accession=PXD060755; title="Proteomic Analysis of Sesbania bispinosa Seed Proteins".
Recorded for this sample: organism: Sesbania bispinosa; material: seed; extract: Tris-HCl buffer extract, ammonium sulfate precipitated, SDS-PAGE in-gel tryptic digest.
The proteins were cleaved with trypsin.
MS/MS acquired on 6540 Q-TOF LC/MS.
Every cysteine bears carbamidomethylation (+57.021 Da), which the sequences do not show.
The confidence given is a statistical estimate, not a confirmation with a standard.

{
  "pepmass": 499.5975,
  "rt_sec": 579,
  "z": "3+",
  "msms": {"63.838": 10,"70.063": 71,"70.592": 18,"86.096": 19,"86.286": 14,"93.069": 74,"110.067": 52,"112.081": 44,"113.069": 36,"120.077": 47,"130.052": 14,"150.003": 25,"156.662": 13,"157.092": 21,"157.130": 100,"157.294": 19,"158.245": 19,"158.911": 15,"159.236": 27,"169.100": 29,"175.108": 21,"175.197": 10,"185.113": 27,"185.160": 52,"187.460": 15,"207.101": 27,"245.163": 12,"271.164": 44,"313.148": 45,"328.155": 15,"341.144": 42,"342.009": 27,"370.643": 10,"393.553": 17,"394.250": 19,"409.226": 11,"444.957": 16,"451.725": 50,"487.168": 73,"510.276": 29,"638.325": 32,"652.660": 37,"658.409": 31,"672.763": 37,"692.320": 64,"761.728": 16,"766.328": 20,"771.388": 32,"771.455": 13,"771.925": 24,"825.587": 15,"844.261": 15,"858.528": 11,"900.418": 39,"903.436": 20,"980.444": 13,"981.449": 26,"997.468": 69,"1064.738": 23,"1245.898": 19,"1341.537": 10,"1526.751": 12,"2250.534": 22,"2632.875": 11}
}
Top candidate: AITTIPENFTPHR (90%)
Molecular formula: C67H105N19O20 | Theoretical neutral mass: 1495.7783 Da | Mass error: -5.1 ppm | Matched intensity: 26% | Cleavages seen: 5 of 12 | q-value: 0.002 | Neutral mass: 1495.771 Da | Residues the ladder does not order: A1-I5, N8-F9, P11-R13
Peak identities:
* 157.13 = a2
* 70.06 = Imm-P
* 997.47 = y8
* 120.08 = Imm-F
* 341.14 = int(PEN)
* 900.42 = y7
* 771.39 = y6
* 510.28 = y4
* 86.10 = Imm-L/I
* 980.44 = y8-17
* 409.23 = y3